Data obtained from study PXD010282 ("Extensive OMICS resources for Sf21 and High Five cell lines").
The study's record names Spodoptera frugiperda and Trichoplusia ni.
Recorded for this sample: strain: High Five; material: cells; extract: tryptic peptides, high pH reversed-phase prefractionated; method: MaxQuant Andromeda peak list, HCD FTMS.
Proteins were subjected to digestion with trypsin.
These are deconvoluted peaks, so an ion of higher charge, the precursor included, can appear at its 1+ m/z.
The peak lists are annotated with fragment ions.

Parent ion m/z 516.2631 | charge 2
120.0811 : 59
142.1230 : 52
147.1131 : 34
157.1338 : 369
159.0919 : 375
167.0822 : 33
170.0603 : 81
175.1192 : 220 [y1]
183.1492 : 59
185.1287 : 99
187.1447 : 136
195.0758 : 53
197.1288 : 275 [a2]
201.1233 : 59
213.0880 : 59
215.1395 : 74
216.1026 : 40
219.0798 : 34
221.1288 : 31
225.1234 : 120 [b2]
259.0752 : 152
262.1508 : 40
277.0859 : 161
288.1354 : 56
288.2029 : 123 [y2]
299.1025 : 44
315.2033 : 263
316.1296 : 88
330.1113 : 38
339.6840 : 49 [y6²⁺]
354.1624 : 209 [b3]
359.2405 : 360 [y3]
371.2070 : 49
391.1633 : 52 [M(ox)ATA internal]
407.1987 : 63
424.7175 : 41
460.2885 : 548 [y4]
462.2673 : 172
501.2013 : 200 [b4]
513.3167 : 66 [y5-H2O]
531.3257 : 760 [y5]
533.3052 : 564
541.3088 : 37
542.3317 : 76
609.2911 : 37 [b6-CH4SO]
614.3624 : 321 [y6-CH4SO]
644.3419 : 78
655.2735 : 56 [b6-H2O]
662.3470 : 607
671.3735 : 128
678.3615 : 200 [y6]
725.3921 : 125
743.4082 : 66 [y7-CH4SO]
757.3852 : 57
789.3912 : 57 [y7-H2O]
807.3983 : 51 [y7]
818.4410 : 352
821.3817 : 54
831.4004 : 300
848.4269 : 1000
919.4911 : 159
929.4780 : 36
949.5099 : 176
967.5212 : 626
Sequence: (pyro)-QLEM(ox)ATALR
Certainty: 99%
Monoisotopic mass: 1030.5117 Da
Precursor mass error: -0.1 ppm
Bond coverage: 7 of 8
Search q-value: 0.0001
From protein: Multifunctional protein ADE2 (LOC113494584, A0A7E5VKG6)
Location: 406-414
Organism: Trichoplusia ni
Observed mass: 1030.512 Da
Stretches of unproven order: Q1-L2